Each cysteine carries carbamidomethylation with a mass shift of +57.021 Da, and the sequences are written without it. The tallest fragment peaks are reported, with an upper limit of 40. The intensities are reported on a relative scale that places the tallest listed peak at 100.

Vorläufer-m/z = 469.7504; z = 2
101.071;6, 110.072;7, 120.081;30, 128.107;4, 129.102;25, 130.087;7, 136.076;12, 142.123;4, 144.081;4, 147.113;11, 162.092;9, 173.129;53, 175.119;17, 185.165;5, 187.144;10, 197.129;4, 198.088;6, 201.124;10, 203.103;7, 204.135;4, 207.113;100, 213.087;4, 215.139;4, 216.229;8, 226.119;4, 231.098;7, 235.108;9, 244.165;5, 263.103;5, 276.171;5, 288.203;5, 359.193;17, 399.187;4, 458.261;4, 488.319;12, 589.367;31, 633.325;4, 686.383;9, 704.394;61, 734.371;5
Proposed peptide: SFDTSLIR
Reliability: 0.99
Modified residues: none | Elemental formula: C41H67N11O14 | Mass error: -0.7 ppm | Backbone bonds with an ion: 5 of 7 | Taxon: Homo sapiens | Observed mass: 937.486 Da
Marked peaks:
101.071;6 none, 110.072;7 none, 120.081;30 F immonium, 128.107;4 none, 129.102;25 none, 130.087;7 none, 136.076;12 none, 142.123;4 none, 144.081;4 none, 147.113;11 none, 162.092;9 none, 173.129;53 internal SL-CO, 175.119;17 y1, 185.165;5 none, 187.144;10 none, 197.129;4 none, 198.088;6 none, 201.124;10 internal SL, 203.103;7 none, 204.135;4 none, 207.113;100 a2, 213.087;4 none, 215.139;4 none, 216.229;8 none, 226.119;4 none, 231.098;7 none, 235.108;9 b2, 244.165;5 none, 263.103;5 internal FD, 276.171;5 none, 288.203;5 y2, 359.193;17 none, 399.187;4 none, 458.261;4 none, 488.319;12 y4, 589.367;31 y5, 633.325;4 none, 686.383;9 y6-H2O, 704.394;61 y6, 734.371;5 none

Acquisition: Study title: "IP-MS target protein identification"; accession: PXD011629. Digestion was done with trypsin. The data were collected using HCD fragmentation.